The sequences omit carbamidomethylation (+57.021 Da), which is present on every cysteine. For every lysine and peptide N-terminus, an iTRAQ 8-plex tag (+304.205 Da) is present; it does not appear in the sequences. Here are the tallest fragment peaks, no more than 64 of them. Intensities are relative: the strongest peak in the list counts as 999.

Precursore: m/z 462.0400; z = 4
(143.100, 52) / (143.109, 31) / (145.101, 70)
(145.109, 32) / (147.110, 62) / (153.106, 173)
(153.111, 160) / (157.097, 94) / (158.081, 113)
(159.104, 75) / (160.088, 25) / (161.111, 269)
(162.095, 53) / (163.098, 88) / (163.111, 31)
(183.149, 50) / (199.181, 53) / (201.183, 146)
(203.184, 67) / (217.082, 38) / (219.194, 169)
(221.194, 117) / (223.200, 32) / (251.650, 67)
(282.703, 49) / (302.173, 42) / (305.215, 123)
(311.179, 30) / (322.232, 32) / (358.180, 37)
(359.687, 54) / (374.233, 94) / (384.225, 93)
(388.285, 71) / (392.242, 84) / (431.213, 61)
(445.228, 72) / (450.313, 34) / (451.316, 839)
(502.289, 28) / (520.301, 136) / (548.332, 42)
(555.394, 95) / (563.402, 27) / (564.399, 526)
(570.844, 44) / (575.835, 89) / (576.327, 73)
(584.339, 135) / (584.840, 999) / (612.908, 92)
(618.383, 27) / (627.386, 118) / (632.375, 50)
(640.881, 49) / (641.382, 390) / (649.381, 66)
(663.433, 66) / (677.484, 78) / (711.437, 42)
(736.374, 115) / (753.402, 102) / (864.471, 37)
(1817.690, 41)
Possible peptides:
  SQTDKLIK | confident, 99%
Molecular formula: C61[13C]21H145N20[15N]3O23 | Calculated monoisotopic mass: 1844.1499 Da | Precursor mass error: -10.3 ppm | Explained intensity: 55% | Precursor neutral mass: 1844.131 Da
What each peak is:
(143.100, 52) "?" / (143.109, 31) "?" / (145.101, 70) "?"
(145.109, 32) "?" / (147.110, 62) "?" / (153.106, 173) "?"
(153.111, 160) "?" / (157.097, 94) "?" / (158.081, 113) "?"
(159.104, 75) "?" / (160.088, 25) "?" / (161.111, 269) "?"
(162.095, 53) "?" / (163.098, 88) "?" / (163.111, 31) "?"
(183.149, 50) "?" / (199.181, 53) "?" / (201.183, 146) "?"
(203.184, 67) "?" / (217.082, 38) "internal-TD" / (219.194, 169) "?"
(221.194, 117) "?" / (223.200, 32) "?" / (251.650, 67) "?"
(282.703, 49) "y2++" / (302.173, 42) "?" / (305.215, 123) "intact tag"
(311.179, 30) "?" / (322.232, 32) "?" / (358.180, 37) "?"
(359.687, 54) "?" / (374.233, 94) "?" / (384.225, 93) "?"
(388.285, 71) "?" / (392.242, 84) "b1+" / (431.213, 61) "?"
(445.228, 72) "?" / (450.313, 34) "?" / (451.316, 839) "y1+"
(502.289, 28) "b2-H2O+" / (520.301, 136) "b2+" / (548.332, 42) "internal-DK"
(555.394, 95) "y4++" / (563.402, 27) "?" / (564.399, 526) "y2+"
(570.844, 44) "?" / (575.835, 89) "b5-H2O++" / (576.327, 73) "b5-NH3++"
(584.339, 135) "?" / (584.840, 999) "b5++" / (612.908, 92) "y5++"
(618.383, 27) "?" / (627.386, 118) "?" / (632.375, 50) "b6-H2O++"
(640.881, 49) "?" / (641.382, 390) "b6++" / (649.381, 66) "internal-TDK"
(663.433, 66) "y6++" / (677.484, 78) "y3+" / (711.437, 42) "?"
(736.374, 115) "b4+" / (753.402, 102) "?" / (864.471, 37) "?"
(1817.690, 41) "?"

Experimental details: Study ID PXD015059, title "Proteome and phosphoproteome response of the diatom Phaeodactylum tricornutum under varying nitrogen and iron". Sample organism: Phaeodactylum tricornutum. Sample details: material: cells; fraction: fraction 2. Analysis was carried out on LTQ Orbitrap Velos.